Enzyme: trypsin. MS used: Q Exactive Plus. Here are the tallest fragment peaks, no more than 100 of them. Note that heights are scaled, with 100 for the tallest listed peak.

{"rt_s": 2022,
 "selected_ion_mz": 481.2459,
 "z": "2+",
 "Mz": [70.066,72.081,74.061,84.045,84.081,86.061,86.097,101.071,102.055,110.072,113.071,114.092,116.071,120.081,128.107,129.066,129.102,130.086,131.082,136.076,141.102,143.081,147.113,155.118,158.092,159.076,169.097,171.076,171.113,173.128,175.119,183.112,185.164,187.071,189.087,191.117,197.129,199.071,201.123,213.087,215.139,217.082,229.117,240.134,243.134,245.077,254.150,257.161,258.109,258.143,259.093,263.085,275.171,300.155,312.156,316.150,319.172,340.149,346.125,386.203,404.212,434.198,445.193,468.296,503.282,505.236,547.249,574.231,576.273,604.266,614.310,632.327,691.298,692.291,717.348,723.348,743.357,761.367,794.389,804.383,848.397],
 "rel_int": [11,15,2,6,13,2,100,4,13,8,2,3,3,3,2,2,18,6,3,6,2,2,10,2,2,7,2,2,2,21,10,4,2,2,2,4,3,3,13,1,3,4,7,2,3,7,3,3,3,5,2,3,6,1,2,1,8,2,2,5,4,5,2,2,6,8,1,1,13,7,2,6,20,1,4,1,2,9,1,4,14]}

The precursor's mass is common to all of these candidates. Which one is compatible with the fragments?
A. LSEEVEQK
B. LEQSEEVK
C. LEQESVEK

Best fit: A
How many b and y ions match? 8 for A, 3 for B and 3 for C.

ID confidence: 99%
Fragment annotation:
72.081 V immonium
84.045 E-H2O immonium
84.081 K-NH3 immonium
86.097 L/I immonium
101.071 Q immonium
102.055 E immonium
129.102 y1-H2O+
130.086 y1-NH3+
147.113 y1+
173.128 a2+
183.112 b2-H2O+
189.087 int(SE-CO)
199.071 int(SE-H2O)
201.123 b2+
217.082 int(SE)
229.117 int(EV)
257.161 y2-H2O+
258.109 int(EQ)
258.143 y2-NH3+
259.093 int(EE)
275.171 y2+
312.156 b3-H2O+
346.125 int(SEE)
386.203 y3-H2O+
404.212 y3+
445.193 int(SEEV)
503.282 y4+
614.310 y5-H2O+
632.327 y5+
743.357 y6-H2O+
761.367 y6+
848.397 y7+